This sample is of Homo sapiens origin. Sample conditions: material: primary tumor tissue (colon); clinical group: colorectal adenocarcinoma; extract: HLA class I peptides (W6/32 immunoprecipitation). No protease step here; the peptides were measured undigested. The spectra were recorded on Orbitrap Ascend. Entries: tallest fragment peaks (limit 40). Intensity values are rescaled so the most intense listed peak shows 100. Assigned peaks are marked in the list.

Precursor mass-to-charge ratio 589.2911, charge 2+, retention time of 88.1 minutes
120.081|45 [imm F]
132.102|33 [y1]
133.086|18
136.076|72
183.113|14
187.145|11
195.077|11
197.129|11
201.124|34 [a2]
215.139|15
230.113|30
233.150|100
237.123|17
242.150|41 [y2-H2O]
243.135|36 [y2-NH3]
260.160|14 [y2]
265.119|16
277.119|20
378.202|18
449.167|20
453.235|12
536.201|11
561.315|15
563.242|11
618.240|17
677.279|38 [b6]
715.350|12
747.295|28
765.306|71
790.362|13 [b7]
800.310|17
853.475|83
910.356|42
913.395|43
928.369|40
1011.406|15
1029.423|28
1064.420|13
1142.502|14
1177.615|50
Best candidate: EVFEGDIQQL
Confidence in the match: highly likely
Modifications: none; Formula: C52H80N12O19; Calculated mass: 1176.5663 Da; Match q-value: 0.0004; Protein: Collagen alpha-1(V) chain (COL5A1, P20908); Location: 215-224; Species: Homo sapiens; Observed mass: 1176.568 Da; Order not fixed by the main ion series: E1-D6